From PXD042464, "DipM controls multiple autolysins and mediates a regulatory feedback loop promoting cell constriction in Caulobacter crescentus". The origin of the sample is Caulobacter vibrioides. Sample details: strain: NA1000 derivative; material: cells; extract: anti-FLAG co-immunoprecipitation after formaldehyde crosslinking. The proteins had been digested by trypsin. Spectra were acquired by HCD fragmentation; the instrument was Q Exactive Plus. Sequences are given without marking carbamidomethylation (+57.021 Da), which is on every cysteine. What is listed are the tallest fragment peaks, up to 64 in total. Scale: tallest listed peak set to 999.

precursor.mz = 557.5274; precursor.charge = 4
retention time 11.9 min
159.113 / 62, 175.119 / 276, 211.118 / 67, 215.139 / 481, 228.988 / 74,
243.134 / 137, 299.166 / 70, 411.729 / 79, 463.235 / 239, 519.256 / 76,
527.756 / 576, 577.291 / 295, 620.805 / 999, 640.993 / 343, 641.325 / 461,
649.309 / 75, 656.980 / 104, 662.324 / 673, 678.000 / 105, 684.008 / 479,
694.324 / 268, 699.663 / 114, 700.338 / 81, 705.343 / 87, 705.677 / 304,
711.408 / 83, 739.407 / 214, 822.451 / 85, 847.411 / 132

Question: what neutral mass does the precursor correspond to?
From (m/z − 1.00728) × 4 we get 2226.080 Da.

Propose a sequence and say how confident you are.
LEARPTATM[Oxidation]SVEAQERHER, probability 0.99

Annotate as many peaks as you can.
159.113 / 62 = ?, 175.119 / 276 = y1, 211.118 / 67 = ?, 215.139 / 481 = a2, 228.988 / 74 = ?,
243.134 / 137 = b2, 299.166 / 70 = y4²⁺, 411.729 / 79 = b8-H2O²⁺, 463.235 / 239 = y7²⁺, 519.256 / 76 = ?,
527.756 / 576 = y8²⁺, 577.291 / 295 = y9²⁺, 620.805 / 999 = y10²⁺, 640.993 / 343 = ?, 641.325 / 461 = ?,
649.309 / 75 = ?, 656.980 / 104 = ?, 662.324 / 673 = y17³⁺, 678.000 / 105 = ?, 684.008 / 479 = ?,
694.324 / 268 = y11²⁺, 699.663 / 114 = ?, 700.338 / 81 = ?, 705.343 / 87 = y18³⁺, 705.677 / 304 = ?,
711.408 / 83 = ?, 739.407 / 214 = b7, 822.451 / 85 = b8-H2O, 847.411 / 132 = ?

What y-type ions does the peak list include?
y1, y4, y7, y8, y9, y10, y11, y17 and y18.